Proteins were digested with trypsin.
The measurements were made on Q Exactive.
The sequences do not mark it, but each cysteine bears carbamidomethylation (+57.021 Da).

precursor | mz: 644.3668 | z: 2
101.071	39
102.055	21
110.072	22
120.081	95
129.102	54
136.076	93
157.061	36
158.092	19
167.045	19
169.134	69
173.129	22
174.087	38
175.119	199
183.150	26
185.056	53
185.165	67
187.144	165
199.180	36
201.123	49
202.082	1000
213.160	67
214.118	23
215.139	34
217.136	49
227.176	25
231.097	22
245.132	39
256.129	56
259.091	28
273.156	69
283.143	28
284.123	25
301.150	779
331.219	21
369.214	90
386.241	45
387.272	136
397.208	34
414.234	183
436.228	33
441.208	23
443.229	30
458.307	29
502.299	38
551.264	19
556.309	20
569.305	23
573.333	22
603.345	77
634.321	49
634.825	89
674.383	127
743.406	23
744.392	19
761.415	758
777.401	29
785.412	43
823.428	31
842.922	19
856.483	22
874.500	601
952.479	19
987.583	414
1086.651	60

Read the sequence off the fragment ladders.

The precursor sits at m/z 644.3668 with charge 2+, so the neutral mass is 1286.719 Da.

y series, C-terminal end first, starting from the mass of water plus a proton (19.018):
y1 175.119: +156.101 = R
y3 387.272: +212.153 = tentatively L/I + V, order unknown
y4 502.299: +115.027 = D
y5 603.345: +101.046 = T
y6 674.383: +71.038 = A
y7 761.415: +87.032 = S
y8 874.500: +113.085 = L/I
y9 987.583: +113.083 = L/I
y10 1086.651: +99.068 = V
Remainder from the last y ion to MH+: 201.08 = tentatively N + S, order unknown

b series, read from the N-terminus, beginning at a proton (1.007):
b2 202.082: +201.075 = tentatively N + S, order unknown
b3 301.150: +99.068 = V
b4 414.234: +113.084 = L/I

The steps fix [201.075]VLLSATD[212.153]R, where a mass stands for residues that they leave open. L stands for leucine or isoleucine, which have the same mass.

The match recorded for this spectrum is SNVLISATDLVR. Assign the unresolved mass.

- SN: calculated 201.075, observed 201.075
- LV: calculated 212.152, observed 212.153
Total: 1286.719 Da calculated, 1286.719 Da from the precursor.

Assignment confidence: 0.99
Identified fragments: y1-NH3 at 158.092; internal-IS-CO at 173.129; a2 at 174.087; y1 at 175.119; b2-NH3 at 185.056; internal-VL-CO at 185.165; internal-LI-CO at 199.180; internal-IS at 201.123; b2 at 202.082; internal-VL at 213.160; internal-NV at 214.118; internal-LI at 227.176; a3 at 273.156; b3-H2O at 283.143; b3-NH3 at 284.123; b3 at 301.150; a4 at 386.241; y3 at 387.272; b4-NH3 at 397.208; b4 at 414.234; y4 at 502.299; y5 at 603.345; y6 at 674.383; y7-H2O at 743.406; y7-NH3 at 744.392; y7 at 761.415; y8-H2O at 856.483; y8 at 874.500; y9 at 987.583; y10 at 1086.651